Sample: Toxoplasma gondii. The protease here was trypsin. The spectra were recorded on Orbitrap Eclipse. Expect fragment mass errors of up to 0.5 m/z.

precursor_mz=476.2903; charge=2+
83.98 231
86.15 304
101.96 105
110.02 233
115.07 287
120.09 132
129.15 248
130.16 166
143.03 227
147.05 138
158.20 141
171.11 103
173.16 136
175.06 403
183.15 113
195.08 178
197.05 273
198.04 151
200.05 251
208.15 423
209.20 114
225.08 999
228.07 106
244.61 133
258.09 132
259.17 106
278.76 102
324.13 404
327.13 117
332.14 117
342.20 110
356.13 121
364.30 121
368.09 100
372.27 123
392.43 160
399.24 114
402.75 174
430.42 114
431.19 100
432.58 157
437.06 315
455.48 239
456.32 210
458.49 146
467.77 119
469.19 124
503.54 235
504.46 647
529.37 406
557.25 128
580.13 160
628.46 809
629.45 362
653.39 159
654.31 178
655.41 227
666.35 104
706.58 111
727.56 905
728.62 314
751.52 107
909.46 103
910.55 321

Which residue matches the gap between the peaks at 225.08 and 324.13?
Between the peaks lies a gap of 99.05, matching valine (V), for which the residue mass is 99.07.

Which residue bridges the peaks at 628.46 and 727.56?
Gap of 99.10 observed, consistent with residue mass 99.07 for valine (V).

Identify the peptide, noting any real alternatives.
{"SHVVLQLR": 0.98}

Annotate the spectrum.
225.08 is b2; 727.56 is y6; 628.46 is y5; 529.37 is y4; 324.13 is b3; 175.06 is y1; 629.45 is y5 13C; 728.62 is y6 13C; 86.15 is Imm-L/I; 197.05 is a2; 110.02 is Imm-H; 364.30 is y6++; 399.24 is y3-NH3

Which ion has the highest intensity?
m/z: 225.08 | Ion: b2 | Description: the first 2 residues (SH), charge 1+